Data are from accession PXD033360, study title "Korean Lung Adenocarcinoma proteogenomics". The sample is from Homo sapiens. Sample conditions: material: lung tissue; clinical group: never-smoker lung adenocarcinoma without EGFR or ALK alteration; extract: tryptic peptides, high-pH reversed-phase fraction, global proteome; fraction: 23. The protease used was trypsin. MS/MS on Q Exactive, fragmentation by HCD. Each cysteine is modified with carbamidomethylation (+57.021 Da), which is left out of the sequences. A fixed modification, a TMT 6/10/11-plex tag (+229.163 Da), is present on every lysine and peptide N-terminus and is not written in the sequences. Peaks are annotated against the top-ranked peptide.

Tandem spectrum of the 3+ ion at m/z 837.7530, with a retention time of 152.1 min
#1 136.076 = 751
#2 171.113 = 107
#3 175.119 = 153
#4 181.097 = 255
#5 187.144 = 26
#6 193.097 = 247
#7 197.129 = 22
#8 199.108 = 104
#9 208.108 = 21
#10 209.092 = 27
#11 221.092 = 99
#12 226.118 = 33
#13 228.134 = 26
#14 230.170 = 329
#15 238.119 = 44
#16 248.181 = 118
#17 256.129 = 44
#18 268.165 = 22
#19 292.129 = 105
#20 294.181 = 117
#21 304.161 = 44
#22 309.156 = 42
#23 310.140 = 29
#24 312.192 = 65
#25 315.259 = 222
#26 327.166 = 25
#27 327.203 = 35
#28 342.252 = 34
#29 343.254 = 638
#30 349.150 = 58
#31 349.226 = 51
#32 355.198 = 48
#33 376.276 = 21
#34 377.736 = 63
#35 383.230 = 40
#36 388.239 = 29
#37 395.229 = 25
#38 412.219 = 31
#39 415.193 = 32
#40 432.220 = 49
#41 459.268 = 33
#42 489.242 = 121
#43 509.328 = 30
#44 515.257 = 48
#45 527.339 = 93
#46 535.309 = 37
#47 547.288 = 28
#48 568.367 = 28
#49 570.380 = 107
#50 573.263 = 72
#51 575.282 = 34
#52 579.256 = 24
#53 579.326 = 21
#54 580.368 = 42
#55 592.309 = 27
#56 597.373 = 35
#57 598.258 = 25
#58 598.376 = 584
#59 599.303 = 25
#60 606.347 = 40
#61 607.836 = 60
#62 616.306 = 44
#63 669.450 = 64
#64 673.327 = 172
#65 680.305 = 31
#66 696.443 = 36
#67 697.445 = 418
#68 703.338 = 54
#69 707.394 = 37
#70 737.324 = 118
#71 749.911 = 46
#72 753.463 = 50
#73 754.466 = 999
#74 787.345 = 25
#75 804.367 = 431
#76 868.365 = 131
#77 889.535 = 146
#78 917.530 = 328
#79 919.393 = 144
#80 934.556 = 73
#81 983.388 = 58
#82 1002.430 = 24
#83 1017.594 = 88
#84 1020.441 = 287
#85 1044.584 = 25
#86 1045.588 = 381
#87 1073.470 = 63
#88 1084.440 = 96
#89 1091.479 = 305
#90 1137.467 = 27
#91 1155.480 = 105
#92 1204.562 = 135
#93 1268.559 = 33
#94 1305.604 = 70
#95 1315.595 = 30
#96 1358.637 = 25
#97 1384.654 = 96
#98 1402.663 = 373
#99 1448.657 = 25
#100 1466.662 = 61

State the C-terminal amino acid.
Arginine (R).

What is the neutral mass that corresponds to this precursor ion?
Take the m/z, subtract 1.00728, multiply what remains by 3, and you get 2510.237 Da.

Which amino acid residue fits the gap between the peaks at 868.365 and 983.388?
They sit 115.023 apart, and that matches aspartate (D) (residue mass 115.027).

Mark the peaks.
| m/z | ion |
|---|---|
| 175.119 | y1 |
| 304.161 | y2 |
| 432.220 | y3 |
| 579.256 | y4 |
| 680.305 | y5 |
| 737.324 | y6 |
| 868.365 | y7 |
| 983.388 | y8 |
| 1084.440 | y9 |
| 1155.480 | y10 |
| 1268.559 | y11 |
| 1466.662 | y13 |
| 343.254 | b1 |
| 527.339 | b3 |
| 598.376 | b4 |
| 697.445 | b5 |
| 754.466 | b6 |
| 917.530 | b7 |
| 1045.588 | b8 |
| 415.193 | y3-NH3 |
| 515.257 | y4-CH4SO |
| 616.306 | y5-CH4SO |
| 673.327 | y6-CH4SO |
| 804.367 | y7-CH4SO |
| 919.393 | y8-CH4SO |
| 1020.441 | y9-CH4SO |
| 1091.479 | y10-CH4SO |
| 1137.467 | y10-H2O |
| 1204.562 | y11-CH4SO |
| 1305.604 | y12-CH4SO |
| 1402.663 | y13-CH4SO |
| 1448.657 | y13-H2O |
| 509.328 | b3-H2O |
| 580.368 | b4-H2O |
| 315.259 | a1 |
| 570.380 | a4 |
| 669.450 | a5 |
| 889.535 | a7 |
| 1017.594 | a8 |
| 171.113 | internal AV |
| 181.097 | internal PT-H2O |
| 193.097 | internal GY-CO |
| 199.108 | internal PT |
| 221.092 | internal GY |
| 226.118 | internal QP |
| 228.134 | internal AVG |
| 238.119 | internal PSA-H2O |
| 256.129 | internal PSA |
| 292.129 | internal YQ |
| 294.181 | internal PTL-H2O |
| 309.156 | internal QPT-H2O |
| 312.192 | internal PTL |
| 327.166 | internal QPT |
| 349.150 | internal GYQ |
| 355.198 | internal PSAV |
| 383.230 | internal PTLA |
| 412.219 | internal PSAVG |
| 575.282 | internal PSAVGY |
| 599.303 | internal PTLATD |
| 136.076 | Imm-Y |
| 230.170 | intact tag |

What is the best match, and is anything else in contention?
IPSAVGYQPTLATDMGTM(ox)QER 99%

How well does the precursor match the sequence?
The m/z calculates to 837.7522, so the error is +0.9 ppm.

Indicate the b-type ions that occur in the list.
b1, b3, b4, b5, b6, b7 and b8.

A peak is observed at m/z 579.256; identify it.
m/z 579.256 is identified as y4, representing the last 4 residues (MQER), charge 1+.